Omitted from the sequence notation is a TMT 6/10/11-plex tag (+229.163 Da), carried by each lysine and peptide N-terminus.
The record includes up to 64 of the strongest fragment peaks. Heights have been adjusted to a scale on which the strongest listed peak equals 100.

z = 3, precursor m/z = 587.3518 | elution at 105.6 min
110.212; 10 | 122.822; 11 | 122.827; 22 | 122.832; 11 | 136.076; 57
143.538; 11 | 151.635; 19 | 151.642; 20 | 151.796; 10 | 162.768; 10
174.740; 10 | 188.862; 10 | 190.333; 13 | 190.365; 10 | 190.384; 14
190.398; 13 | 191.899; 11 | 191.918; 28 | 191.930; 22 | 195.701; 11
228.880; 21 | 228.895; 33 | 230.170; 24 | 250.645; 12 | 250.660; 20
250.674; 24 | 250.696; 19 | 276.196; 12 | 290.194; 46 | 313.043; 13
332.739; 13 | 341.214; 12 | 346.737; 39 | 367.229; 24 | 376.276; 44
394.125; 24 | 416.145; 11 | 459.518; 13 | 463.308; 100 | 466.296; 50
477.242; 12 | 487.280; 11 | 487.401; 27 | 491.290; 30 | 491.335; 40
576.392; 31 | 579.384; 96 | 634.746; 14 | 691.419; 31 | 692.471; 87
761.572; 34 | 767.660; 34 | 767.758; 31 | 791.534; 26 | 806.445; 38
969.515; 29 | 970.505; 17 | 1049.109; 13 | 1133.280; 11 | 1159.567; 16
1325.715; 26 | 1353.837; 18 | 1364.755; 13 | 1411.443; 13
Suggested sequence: HVLIVYDDLSK [99%]
Modifications: only the fixed ones; Chemical formula: C76[13C]8H136N16[15N]2O22; Precursor error: +2.8 ppm; Explained intensity: 47%; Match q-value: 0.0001; Protein: ATP synthase subunit alpha (atpA, A0AAP8J1P8); Location: 255-265; Measured neutral mass: 1759.034 Da
Peak assignments:
| m/z | ion |
|---|---|
| 136.076 | immonium Y |
| 230.170 | whole tag |
| 290.194 | b(3)(2+) |
| 346.737 | b(4)(2+) |
| 367.229 | b(1) |
| 376.276 | y(1) |
| 394.125 | internal-YDD |
| 463.308 | y(2) |
| 466.296 | b(2) |
| 576.392 | y(3) |
| 579.384 | b(3) |
| 691.419 | y(4) |
| 692.471 | b(4) |
| 791.534 | b(5) |
| 806.445 | y(5) |
| 969.515 | y(6) |

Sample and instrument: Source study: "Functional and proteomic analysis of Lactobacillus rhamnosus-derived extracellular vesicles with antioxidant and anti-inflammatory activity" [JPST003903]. Source organism: Lacticaseibacillus rhamnosus. Sample conditions: strain: BS-Pro-8 (KCTC 15876BP); material: bacterial vesicles (extracellular vesicles and cell-derived vesicles, pooled); method: TMT 6-plex, nano-LC C18, Orbitrap Exploris 480; tmt channels: extracellular vesicles and cell-derived vesicles. For digestion, trypsin was used. Peptide fragmentation: HCD.